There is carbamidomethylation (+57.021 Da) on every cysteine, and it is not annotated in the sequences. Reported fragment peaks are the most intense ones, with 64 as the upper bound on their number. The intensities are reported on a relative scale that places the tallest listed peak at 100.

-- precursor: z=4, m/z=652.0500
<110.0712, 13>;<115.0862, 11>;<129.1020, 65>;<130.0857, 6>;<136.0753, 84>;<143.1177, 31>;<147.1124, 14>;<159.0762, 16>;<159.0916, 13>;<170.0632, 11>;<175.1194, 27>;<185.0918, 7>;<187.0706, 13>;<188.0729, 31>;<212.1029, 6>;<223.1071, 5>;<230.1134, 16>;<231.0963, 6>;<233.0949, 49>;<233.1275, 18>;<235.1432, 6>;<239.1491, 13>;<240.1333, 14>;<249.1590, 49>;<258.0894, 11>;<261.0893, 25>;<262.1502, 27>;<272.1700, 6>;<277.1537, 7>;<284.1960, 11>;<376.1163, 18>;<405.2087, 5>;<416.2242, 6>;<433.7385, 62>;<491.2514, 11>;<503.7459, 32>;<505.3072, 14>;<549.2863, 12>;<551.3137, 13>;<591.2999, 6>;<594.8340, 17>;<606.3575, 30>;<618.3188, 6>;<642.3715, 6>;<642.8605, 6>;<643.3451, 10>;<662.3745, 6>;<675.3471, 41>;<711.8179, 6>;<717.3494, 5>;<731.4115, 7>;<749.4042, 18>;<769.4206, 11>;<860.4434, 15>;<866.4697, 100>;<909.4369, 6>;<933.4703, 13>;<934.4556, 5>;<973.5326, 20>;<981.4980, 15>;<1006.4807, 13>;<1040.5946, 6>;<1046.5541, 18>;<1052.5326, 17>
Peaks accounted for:
mz,ion
866.4697,y7
136.0753,Imm-Y
433.7385,y7++
233.0949,a2
606.3575,y5
175.1194,y1
261.0893,b2
376.1163,b3
1052.5326,y9
981.4980,y8
505.3072,y4
491.2514,y8++
769.4206,y6
Candidates: {"MEDAGDYKADINTQ[+0.9840]ADPYTTTKR": 0.50, "MEDAGDYKADIN[+0.9840]TQADPYTTTKR": 0.30, "MEDAGDYKADINTQADPYTTTKR via the M+1 peak": 0.10}
Protein match: SLAM family member 5 (CD84, Q9UIB8) | Protein positions: 101-123 | Observed mass: 2604.171 Da

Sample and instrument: The sample is from Homo sapiens. The sample: material: urine; clinical group: healthy; extract: protein fraction (ultrafiltration retentate, digested); fraction: fraction 6; method: LC-MS/MS, Q Exactive. Note that fragmentation was by HCD.